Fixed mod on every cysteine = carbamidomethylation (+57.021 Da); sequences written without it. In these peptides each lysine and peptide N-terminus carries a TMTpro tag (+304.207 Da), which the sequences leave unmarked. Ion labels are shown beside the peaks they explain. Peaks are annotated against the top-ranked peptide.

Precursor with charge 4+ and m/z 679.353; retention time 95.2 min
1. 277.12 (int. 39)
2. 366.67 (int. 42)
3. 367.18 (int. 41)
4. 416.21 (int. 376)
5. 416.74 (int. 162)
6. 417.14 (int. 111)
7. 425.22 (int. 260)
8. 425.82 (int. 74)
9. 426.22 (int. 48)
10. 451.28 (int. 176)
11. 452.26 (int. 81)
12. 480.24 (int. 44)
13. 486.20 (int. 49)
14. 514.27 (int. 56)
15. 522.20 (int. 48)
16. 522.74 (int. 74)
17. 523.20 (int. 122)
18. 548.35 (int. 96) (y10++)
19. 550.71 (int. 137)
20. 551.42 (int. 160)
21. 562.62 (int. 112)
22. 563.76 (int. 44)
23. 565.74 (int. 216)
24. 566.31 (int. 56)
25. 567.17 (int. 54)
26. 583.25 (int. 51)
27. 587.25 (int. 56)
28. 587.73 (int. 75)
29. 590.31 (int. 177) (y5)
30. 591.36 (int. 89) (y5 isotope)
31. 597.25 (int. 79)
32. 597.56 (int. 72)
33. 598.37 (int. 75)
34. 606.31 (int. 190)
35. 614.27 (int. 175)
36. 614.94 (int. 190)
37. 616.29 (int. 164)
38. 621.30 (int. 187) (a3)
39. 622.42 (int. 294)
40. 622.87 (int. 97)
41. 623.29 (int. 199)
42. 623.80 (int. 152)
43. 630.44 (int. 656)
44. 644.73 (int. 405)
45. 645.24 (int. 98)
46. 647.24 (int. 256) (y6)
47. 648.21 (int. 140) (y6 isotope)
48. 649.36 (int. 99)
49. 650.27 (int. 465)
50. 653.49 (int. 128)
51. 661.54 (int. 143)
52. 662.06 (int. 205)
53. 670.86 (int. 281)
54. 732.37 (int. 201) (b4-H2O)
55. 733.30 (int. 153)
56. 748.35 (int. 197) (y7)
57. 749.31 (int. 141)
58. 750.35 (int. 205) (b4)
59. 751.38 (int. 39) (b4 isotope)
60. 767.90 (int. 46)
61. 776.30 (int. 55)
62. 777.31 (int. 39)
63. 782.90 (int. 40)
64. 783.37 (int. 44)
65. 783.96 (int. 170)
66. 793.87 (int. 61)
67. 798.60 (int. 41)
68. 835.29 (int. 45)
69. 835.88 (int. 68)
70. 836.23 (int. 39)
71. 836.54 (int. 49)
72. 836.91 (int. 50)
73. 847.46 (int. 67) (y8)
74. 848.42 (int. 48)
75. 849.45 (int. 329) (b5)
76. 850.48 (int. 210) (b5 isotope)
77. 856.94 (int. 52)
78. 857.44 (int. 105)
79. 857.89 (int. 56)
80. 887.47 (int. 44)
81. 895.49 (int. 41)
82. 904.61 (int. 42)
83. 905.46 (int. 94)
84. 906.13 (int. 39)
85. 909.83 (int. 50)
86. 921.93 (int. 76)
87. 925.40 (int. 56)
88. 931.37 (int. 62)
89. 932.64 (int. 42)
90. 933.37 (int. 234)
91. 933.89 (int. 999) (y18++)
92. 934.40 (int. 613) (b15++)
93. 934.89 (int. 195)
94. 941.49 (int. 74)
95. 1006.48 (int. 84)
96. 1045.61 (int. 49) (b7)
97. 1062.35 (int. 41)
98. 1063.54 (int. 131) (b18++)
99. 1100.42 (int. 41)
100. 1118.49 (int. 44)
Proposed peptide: GTWTVPVPGDAYAFTVTGPNGFR
Match probability: 0.90
Intensity explained: 30%
Bonds covered: 8 of 22
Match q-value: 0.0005
From protein: phospholipase C (KY5_5660, A0A291QGJ5)
Taxon: Streptomyces formicae
Neutral mass: 2713.383 Da

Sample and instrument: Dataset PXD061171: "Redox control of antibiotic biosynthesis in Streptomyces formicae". Organism(s): Streptomyces formicae. Recorded for this sample: material: whole-cell biomass; medium: SFM agar; time: 5 days growth. Digestion protease: trypsin. Instrument: Orbitrap Eclipse, CID. Expect fragment mass errors of up to 0.5 m/z.